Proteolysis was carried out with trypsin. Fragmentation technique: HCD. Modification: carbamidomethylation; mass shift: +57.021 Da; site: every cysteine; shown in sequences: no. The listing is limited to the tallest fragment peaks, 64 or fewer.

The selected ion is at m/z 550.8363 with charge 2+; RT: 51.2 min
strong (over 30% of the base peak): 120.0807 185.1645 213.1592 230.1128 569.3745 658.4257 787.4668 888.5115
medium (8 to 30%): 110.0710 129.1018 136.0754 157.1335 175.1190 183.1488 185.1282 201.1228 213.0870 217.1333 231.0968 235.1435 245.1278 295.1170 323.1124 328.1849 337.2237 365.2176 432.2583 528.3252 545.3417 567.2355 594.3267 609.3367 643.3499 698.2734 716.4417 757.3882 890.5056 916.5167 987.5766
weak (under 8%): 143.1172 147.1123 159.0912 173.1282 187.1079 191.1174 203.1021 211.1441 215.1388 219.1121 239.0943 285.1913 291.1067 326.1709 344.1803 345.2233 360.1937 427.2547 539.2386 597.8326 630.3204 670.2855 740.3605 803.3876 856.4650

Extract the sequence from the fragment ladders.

The precursor ion at m/z 550.8363 carries charge 2+, so its neutral mass is 1099.658 Da.

y ladder from the C-terminus, baseline water + proton = 19.018:
y1 175.1190: +156.1012 = R
y3 345.2233: +170.1043 = a mass that would fit A + V, or G + L/I
y4 432.2583: +87.0350 = S
y5 545.3417: +113.0834 = L/I
y6 658.4257: +113.0840 = L/I
y7 787.4668: +129.0411 = E
y8 888.5115: +101.0447 = T
y9 987.5766: +99.0651 = V
How far from the last y ion to MH+? 113.09 = L/I

Partial sequence: LVTELLS<170.1043>R. L stands for leucine or isoleucine, which have the same mass.

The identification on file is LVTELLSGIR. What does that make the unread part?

170.1043 Da is GI, whose residues add up to 170.106.
The peptide's calculated mass is 1099.660 Da.

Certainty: 0.99
Assigned peaks:
mz,ion
175.1190,y1+
185.1645,a2+
213.1592,b2+
326.1709,int. TEL-H2O
344.1803,int. TEL
345.2233,y3+
432.2583,y4+
545.3417,y5+
658.4257,y6+
787.4668,y7+
888.5115,y8+
987.5766,y9+